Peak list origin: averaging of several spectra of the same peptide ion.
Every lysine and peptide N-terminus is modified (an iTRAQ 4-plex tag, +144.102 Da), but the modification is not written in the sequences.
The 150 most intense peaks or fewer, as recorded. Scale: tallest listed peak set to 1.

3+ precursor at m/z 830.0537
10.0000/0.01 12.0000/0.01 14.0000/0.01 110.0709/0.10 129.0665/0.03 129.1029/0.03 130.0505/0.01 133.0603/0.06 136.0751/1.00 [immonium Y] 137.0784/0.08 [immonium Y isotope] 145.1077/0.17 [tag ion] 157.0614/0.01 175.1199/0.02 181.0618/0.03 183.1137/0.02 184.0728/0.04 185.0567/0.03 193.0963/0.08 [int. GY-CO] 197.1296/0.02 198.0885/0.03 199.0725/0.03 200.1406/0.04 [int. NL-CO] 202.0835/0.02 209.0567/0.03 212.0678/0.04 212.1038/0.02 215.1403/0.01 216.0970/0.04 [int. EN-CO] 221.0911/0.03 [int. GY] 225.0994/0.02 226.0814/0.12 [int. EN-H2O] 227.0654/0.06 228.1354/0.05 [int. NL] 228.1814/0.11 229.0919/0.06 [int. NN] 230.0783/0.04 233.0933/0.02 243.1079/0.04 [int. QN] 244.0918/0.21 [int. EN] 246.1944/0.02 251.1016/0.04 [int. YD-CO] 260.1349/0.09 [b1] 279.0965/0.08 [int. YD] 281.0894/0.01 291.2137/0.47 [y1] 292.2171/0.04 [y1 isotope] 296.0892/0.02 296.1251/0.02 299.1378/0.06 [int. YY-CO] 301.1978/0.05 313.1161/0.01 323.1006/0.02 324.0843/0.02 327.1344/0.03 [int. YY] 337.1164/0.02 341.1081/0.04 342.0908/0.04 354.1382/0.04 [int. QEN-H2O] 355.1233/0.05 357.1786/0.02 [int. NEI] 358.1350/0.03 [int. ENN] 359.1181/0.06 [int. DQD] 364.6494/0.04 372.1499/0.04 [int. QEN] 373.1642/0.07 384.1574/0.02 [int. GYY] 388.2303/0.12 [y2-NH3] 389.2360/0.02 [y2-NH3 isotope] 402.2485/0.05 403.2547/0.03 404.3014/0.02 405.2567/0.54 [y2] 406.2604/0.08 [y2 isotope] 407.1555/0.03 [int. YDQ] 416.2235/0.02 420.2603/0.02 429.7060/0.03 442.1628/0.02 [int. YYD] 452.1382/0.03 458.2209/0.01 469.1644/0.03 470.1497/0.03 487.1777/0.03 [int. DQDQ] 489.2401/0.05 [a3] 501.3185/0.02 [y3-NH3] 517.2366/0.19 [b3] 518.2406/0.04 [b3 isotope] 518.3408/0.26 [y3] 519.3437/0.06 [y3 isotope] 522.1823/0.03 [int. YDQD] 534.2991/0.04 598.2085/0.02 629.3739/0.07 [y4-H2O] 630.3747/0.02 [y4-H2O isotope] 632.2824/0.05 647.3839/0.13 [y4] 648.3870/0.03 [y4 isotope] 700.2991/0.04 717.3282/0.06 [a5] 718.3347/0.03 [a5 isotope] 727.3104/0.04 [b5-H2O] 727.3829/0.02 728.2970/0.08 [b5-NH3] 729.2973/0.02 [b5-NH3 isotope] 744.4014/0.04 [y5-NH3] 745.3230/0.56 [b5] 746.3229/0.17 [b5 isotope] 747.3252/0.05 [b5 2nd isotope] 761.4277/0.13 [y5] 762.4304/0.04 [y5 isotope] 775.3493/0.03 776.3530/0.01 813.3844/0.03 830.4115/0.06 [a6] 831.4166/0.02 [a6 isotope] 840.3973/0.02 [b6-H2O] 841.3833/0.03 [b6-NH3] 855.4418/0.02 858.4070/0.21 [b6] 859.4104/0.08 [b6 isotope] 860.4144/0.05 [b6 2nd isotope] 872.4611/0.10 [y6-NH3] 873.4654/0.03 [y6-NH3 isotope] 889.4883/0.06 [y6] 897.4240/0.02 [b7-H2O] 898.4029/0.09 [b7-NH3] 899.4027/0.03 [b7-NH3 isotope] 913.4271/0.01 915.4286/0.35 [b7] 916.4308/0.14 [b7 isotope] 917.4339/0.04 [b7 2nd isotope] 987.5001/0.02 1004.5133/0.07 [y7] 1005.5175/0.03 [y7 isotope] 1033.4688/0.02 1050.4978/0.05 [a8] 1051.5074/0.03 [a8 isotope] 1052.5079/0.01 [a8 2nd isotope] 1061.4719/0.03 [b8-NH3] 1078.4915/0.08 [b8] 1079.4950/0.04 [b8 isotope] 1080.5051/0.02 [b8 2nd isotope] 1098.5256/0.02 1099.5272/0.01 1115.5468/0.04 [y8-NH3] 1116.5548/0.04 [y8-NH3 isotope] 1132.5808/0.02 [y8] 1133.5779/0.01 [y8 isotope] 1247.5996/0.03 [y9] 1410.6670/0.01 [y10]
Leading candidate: DQENNLGYYDQDQNEINK [99%]
Elemental formula: C99[13C]6H158N28[15N]2O40 | Backbone bonds with an ion: 15 of 17 | Order taken from the database: Q2-E3

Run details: The origin of the sample is Plasmodium falciparum. Acquired with HCD fragmentation.